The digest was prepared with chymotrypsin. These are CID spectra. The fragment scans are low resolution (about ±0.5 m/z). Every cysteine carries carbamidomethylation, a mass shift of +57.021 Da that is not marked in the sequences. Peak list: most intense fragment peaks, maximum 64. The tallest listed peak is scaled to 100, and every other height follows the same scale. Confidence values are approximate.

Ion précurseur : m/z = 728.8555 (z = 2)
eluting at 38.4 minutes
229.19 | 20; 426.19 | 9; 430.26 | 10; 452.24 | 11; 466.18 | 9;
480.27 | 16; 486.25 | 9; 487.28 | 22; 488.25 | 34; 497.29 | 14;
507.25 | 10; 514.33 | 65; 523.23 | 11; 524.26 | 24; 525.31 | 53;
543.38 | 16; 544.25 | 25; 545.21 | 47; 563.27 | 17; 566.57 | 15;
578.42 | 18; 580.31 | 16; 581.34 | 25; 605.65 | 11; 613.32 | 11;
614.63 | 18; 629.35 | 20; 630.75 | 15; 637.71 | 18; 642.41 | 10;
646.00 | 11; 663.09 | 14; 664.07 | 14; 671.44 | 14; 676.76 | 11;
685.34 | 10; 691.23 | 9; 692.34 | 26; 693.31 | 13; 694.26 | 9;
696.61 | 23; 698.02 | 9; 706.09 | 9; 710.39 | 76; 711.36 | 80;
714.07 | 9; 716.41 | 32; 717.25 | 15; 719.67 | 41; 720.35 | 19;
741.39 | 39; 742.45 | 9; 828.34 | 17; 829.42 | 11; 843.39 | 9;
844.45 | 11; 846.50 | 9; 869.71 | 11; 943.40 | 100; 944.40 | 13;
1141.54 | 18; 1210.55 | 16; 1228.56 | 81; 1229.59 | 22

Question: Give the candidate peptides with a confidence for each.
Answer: NNRENISDPTSPL
Assignment confidence: high, 99%

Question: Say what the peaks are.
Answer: 229.19 y2 or b2 | 486.25 a4 | 497.29 b4-NH3 or y5-NH3 | 514.33 y5 | 629.35 y6 | 716.41 y7 | 717.25 y7 isotope | 719.67 p-H2O++ | 741.39 b6 | 742.45 b6 isotope | 828.34 b7 | 829.42 y8 | 943.40 y9 or b8 | 1141.54 b10 | 1210.55 b11-H2O | 1228.56 y11 or b11

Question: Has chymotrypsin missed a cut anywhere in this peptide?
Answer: None were missed.

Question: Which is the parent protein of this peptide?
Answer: Immunoglobulin J chain (JCHAIN, P01591), residues 67 to 79.

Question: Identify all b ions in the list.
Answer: b6, b7 and b10.